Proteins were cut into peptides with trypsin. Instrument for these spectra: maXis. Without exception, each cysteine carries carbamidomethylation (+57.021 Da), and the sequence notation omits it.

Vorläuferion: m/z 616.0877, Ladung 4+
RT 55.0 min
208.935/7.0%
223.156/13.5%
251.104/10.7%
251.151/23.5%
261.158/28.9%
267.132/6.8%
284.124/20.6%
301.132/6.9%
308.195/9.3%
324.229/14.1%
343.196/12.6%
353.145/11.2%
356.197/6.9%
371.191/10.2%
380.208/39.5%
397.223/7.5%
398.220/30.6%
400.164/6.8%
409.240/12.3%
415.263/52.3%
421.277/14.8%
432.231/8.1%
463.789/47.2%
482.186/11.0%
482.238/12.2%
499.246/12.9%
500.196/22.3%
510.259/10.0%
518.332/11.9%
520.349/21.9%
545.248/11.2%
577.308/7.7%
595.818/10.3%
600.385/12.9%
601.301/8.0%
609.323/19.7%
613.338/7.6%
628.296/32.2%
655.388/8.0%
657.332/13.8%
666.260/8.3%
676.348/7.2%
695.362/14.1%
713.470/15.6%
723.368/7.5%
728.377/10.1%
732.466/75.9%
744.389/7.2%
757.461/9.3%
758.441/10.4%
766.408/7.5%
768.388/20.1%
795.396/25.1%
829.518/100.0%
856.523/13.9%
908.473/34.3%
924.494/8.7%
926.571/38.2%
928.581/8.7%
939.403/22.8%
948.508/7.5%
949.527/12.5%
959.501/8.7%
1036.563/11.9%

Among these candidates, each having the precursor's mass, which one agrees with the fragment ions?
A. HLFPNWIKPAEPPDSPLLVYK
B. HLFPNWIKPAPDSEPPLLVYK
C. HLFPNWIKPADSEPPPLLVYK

C

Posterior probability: 99%
Fragment ions:
| m/z | ion |
|---|---|
| 829.518 | y7+ |
| 732.466 | y6+ |
| 415.263 | y7++ |
| 463.789 | y8++ |
| 380.208 | b3-H2O+ |
| 926.571 | y8+ |
| 908.473 | b7+ |
| 398.220 | b3+ |
| 261.158 | int(LF) |
| 795.396 | b6+ |
| 251.151 | b2+ |
| 500.196 | int(PADSE) |
| 520.349 | int(PPLLV) |
| 284.124 | int(PAD) |
| 768.388 | b13++ |
| 609.323 | b5+ |
| 324.229 | int(PLL) |
| 695.362 | b12-NH3++ |
| 223.156 | a2+ |
| 409.240 | y3+ |
| 1036.563 | b8+ |
| 518.332 | int(PPPLL) |
| 545.248 | int(FPNW) |
| 308.195 | int(PPL) |
| 301.132 | int(NW) |